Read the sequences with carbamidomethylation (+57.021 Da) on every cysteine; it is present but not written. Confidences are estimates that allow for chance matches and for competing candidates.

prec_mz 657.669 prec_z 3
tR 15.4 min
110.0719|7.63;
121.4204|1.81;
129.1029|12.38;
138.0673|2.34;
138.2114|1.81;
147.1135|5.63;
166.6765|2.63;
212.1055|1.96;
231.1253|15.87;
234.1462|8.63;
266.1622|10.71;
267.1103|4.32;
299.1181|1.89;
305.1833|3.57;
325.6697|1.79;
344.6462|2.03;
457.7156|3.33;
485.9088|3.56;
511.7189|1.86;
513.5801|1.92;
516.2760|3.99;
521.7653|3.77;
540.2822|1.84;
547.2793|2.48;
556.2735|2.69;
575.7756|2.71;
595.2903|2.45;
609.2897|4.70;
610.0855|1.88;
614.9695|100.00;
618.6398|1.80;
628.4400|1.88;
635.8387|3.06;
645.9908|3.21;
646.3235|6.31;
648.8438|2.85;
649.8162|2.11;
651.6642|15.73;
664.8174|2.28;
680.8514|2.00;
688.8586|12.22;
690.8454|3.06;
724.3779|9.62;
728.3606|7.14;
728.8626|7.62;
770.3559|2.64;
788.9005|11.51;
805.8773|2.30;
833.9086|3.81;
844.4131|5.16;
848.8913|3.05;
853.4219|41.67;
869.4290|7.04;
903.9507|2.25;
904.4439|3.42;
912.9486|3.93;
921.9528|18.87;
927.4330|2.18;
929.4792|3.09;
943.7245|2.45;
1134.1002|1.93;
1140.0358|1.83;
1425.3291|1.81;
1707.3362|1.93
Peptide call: KHEEAPGHRPTTNPNASK
Estimated probability: 0.99
Calculated mass: 1969.9718 Da
From protein: Cysteine and glycine-rich protein 1 (CSRP1, P21291)
Organism: Homo sapiens
Measured neutral mass: 1969.985 Da
Peak annotations:
mz,ion
110.0719,Imm-H
129.1029,y_1-H2O+
147.1135,y_1+
212.1055,int. NP
234.1462,y_2+
266.1622,b_2+
267.1103,int. HE
305.1833,y_3+
516.2760,y_5+
521.7653,b_9++
595.2903,b_5+
614.9695,y_17+++
651.6642,precursor-H2O+++
688.8586,y_13++
724.3779,y_14++
728.3606,b_13++
728.8626,b_13++ M+1
788.9005,y_15++
833.9086,b_15++
844.4131,y_16-H2O++
853.4219,y_16++
869.4290,b_16++
912.9486,b_17++
921.9528,y_17++
929.4792,y_9+

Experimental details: The sample material stems from Homo sapiens. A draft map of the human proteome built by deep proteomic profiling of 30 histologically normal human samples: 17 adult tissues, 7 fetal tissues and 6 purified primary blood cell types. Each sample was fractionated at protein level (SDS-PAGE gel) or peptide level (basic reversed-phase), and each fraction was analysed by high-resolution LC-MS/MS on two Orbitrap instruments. Frag. method: HCD.